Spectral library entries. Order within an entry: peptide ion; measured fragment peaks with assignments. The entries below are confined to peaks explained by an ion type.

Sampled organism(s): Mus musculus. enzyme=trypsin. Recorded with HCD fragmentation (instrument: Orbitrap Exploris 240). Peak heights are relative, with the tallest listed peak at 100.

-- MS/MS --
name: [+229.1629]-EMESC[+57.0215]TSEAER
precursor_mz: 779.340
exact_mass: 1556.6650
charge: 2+
mz:112.087 ab:10 (R-NH3 immonium)
mz:133.043 ab:7 (C(cam) immonium)
mz:158.092 ab:18 (y1-NH3)
mz:173.092 ab:8 (internal EA-CO)
mz:175.119 ab:100 (y1)
mz:199.071 ab:5 (internal ES-H2O)
mz:201.087 ab:11 (internal EA)
mz:217.081 ab:7 (internal ES)
mz:230.170 ab:52 (cleaved tag)
mz:287.134 ab:10 (y2-NH3)
mz:304.161 ab:5 (y2)
mz:331.218 ab:32 (a1)
mz:358.173 ab:10 (y3-NH3)
mz:359.212 ab:52 (b1)
mz:375.198 ab:44 (y3)
mz:462.258 ab:7 (a2)
mz:490.253 ab:27 (b2)
mz:504.240 ab:6 (y4)
mz:591.270 ab:7 (y5)
mz:619.295 ab:39 (b3)
mz:688.315 ab:5 (b4-H2O)
mz:692.318 ab:11 (y6)
mz:706.326 ab:27 (b4)
mz:770.332 ab:34 (parent-H2O²⁺)
mz:838.364 ab:12 (a5)
mz:852.350 ab:10 (y7)
mz:866.357 ab:25 (b5)
mz:939.382 ab:41 (y8)
mz:949.394 ab:8 (b6-H2O)
mz:967.403 ab:21 (b6)
mz:1036.424 ab:13 (b7-H2O)
mz:1054.435 ab:18 (b7)
mz:1068.424 ab:20 (y9)
mz:1165.468 ab:10 (b8-H2O)
mz:1183.481 ab:33 (b8)
mz:1199.466 ab:57 (y10)
mz:1254.518 ab:15 (b9)
mz:1383.546 ab:24 (b10)
Assignment confidence: 0.99

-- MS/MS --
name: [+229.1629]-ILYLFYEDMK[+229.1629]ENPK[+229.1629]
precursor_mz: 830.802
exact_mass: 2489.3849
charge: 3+
mz:120.081 ab:9 (F immonium)
mz:136.075 ab:21 (Y immonium)
mz:230.170 ab:100 (cleaved tag)
mz:249.159 ab:5 (internal LY-CO)
mz:277.154 ab:8 (internal LY)
mz:315.259 ab:31 (a1)
mz:343.254 ab:47 (b1)
mz:376.275 ab:13 (y1)
mz:390.238 ab:4 (internal LYL)
mz:428.342 ab:4 (a2)
mz:456.338 ab:46 (b2)
mz:473.328 ab:51 (y2)
mz:537.339 ab:6 (y5²⁺)
mz:587.370 ab:15 (y3)
mz:591.406 ab:6 (a3)
mz:602.859 ab:37 (y6²⁺)
mz:619.401 ab:36 (b3)
mz:660.372 ab:6 (y7²⁺)
mz:716.413 ab:12 (y4)
mz:724.893 ab:4 (y8²⁺)
mz:732.484 ab:32 (b4)
mz:806.424 ab:7 (y9²⁺)
mz:825.129 ab:5 (parent-NH3³⁺)
mz:851.558 ab:4 (a5)
mz:879.553 ab:18 (b5)
mz:879.959 ab:10 (y10²⁺)
mz:887.997 ab:4 (b10²⁺)
mz:936.501 ab:8 (y11²⁺)
mz:937.002 ab:11 (y11²⁺ 13C)
mz:952.517 ab:4 (b11²⁺)
mz:953.017 ab:6 (b11²⁺ 13C)
mz:1009.536 ab:7 (b12²⁺)
mz:1018.032 ab:11 (y12²⁺)
mz:1042.616 ab:6 (b6)
mz:1074.576 ab:11 (y13²⁺)
mz:1075.076 ab:17 (y13²⁺ 13C)
mz:1171.660 ab:6 (b7)
mz:1204.709 ab:5 (y6)
mz:1286.691 ab:12 (b8)
mz:1319.745 ab:3 (y7)
mz:1611.842 ab:4 (y9)
Assignment confidence: 0.99

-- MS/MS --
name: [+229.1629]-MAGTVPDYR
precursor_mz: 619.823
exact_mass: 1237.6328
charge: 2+
mz:112.087 ab:2 (R-NH3 immonium)
mz:136.076 ab:8 (Y immonium)
mz:157.108 ab:1 (y1-H2O)
mz:158.092 ab:8 (y1-NH3)
mz:175.119 ab:23 (y1)
mz:185.092 ab:1 (internal PD-CO)
mz:213.087 ab:6 (internal PD)
mz:230.170 ab:26 (cleaved tag)
mz:320.171 ab:1 (y2-H2O)
mz:321.155 ab:10 (y2-NH3)
mz:333.215 ab:6 (a1)
mz:338.182 ab:100 (y2)
mz:361.210 ab:11 (b1)
mz:376.150 ab:2 (internal PDY)
mz:404.252 ab:2 (a2)
mz:432.247 ab:6 (b2)
mz:436.183 ab:2 (y3-NH3)
mz:489.269 ab:8 (b3)
mz:533.235 ab:8 (y4-NH3)
mz:550.262 ab:3 (y4)
mz:562.320 ab:6 (a4)
mz:572.305 ab:4 (b4-H2O)
mz:590.316 ab:29 (b4)
mz:661.389 ab:7 (a5)
mz:671.372 ab:4 (b5-H2O)
mz:689.384 ab:17 (b5)
mz:807.396 ab:2 (y7)
mz:878.436 ab:5 (y8)
mz:901.464 ab:24 (b7)
mz:1064.521 ab:1 (b8)
Assignment confidence: 0.99

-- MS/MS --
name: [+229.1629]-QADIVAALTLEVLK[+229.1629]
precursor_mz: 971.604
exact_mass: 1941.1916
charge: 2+
mz:230.170 ab:94 (cleaved tag)
mz:300.154 ab:6 (internal ADI)
mz:330.233 ab:10 (a1)
mz:358.229 ab:34 (b1)
mz:376.276 ab:67 (y1)
mz:429.266 ab:12 (b2)
mz:489.359 ab:45 (y2)
mz:544.292 ab:100 (b3)
mz:588.429 ab:20 (y3)
mz:629.380 ab:8 (a4)
mz:657.377 ab:53 (b4)
mz:717.471 ab:16 (y4)
mz:728.448 ab:6 (a5)
mz:756.444 ab:42 (b5)
mz:827.481 ab:43 (b6)
mz:898.514 ab:36 (b7)
mz:931.601 ab:21 (y6)
mz:1011.603 ab:20 (b8)
mz:1112.644 ab:9 (b9)
mz:1115.727 ab:8 (y8)
mz:1186.761 ab:18 (y9)
mz:1285.832 ab:7 (y10)
mz:1354.775 ab:11 (b11)
mz:1398.915 ab:9 (y11)
Assignment confidence: 0.99